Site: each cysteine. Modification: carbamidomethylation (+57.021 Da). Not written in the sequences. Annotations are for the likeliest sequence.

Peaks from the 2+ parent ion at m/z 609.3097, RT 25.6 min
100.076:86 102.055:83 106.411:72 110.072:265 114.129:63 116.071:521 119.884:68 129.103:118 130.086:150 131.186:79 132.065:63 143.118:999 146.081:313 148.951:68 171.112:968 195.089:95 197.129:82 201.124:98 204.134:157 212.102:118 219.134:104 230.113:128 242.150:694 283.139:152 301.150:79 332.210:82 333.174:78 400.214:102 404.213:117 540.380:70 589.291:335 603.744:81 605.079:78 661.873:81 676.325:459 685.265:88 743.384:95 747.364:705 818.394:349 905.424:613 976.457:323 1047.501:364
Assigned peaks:
102.055 Imm-E
129.103 y(1)-H2O
130.086 y(1)-NH3
143.118 a(2)
171.112 b(2)
204.134 y(2)
212.102 internal AAS-H2O
230.113 internal AAS
242.150 b(3)
301.150 internal AASA
333.174 y(3)
400.214 b(5)
404.213 y(4)
589.291 y(6)
676.325 y(7)
747.364 y(8)
818.394 y(9)
905.424 y(10)
976.457 y(11)
1047.501 y(12)
Putative IDs:
  AVAASAASGQAEGK	confident, 99%
Modifications: none | Monoisotopic mass: 1216.6048 Da | Precursor mass error: +0.1 ppm | Share of listed intensity explained: 72% | Backbone bonds with an ion: 10 of 13 | From protein: SAFB-like transcription modulator (SLTM, Q9NWH9) | Taxon: Homo sapiens | Order not fixed by the main ion series: A1-V2, G9-Q10, G13-K14

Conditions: The sample analysed here came from Homo sapiens. The sample: material: cultured cells; method: SILAC triplex (light, medium, heavy), Q Exactive HCD DDA; mixed cell types: embryonic stem cells, embryonic stem cell-derived MSC, bone marrow-derived MSC; extract: nuclear protein fraction; fraction: 6. Frag. method: HCD.